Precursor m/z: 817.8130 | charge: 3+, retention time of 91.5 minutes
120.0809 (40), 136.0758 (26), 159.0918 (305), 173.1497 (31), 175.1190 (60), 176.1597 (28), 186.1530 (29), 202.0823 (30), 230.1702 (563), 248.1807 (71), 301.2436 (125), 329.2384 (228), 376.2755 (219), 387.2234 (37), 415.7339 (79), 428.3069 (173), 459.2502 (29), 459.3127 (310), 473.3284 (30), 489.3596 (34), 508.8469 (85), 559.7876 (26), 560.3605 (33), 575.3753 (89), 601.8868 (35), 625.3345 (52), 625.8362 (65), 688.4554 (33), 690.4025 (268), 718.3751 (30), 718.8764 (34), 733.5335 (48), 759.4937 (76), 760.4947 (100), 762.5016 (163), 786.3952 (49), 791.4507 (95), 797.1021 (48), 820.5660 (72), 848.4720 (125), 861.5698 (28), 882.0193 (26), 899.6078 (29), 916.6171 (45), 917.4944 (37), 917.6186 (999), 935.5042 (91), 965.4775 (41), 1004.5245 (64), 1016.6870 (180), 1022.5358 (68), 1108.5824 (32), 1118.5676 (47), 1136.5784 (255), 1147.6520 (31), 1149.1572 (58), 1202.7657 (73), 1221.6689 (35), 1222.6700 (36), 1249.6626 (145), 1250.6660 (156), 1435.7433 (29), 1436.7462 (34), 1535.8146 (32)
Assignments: y1 +K[TMT6plex] 376.2755, y2 +K[TMT6plex] 733.5335, y3 +S 820.5660, y4 +P 917.6186, y4 2+ 459.3127, y5 +V 1016.6870, y5 2+ 508.8469, y6 +W 1202.7657, y6 2+ 601.8868, b1 +[TMT6plex]-V 329.2384, b2 +V 428.3069, b3 +F 575.3753, b4 +D 690.4025, b5 +T 791.4507, b6 +G 848.4720, b7 +S 935.5042, b8 +S 1022.5358, b9 +N 1136.5784, b10 +L 1249.6626, b11 +W 1435.7433, y4-H2O 899.6078, b7-H2O 917.4944, b8-H2O 1004.5245, b9-H2O 1118.5676, a1 301.2436, a9 1108.5824, a10 1221.6689, internal-SN 202.0823, immonium F 120.0809, immonium W 159.0918, cleaved tag 230.1702, a10 iso1 1222.6700, b10 iso1 1250.6660, b11 iso1 1436.7462
Possible peptides:
* [TMT6plex]-VVFDTGSSNLWVPSK[TMT6plex]K[TMT6plex] - 0.99
Modifications: a TMT 6/10/11-plex tag on the N-terminus, a TMT 6/10/11-plex tag on K15 and a TMT 6/10/11-plex tag on K16
Elemental formula: C105[13C]12H186N23[15N]3O30
Theoretical neutral mass: 2450.4142 Da
Error: +1.2 ppm
Matched intensity: 78%
Cleavages seen: 15 of 15
Protein match: Cathepsin D (cathD, Q7K485)
Residues: 88-103
Species: Drosophila melanogaster

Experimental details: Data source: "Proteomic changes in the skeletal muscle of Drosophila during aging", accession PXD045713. The sample comes from Drosophila melanogaster. The sample: run type: fraction series; strain: w1118; material: thorax (skeletal muscle), male; mixed conditions: age 1 week and 8 weeks; fraction: 14. The proteins had been digested by trypsin. The measurements used Orbitrap Fusion as the mass spectrometer and HCD for fragmentation.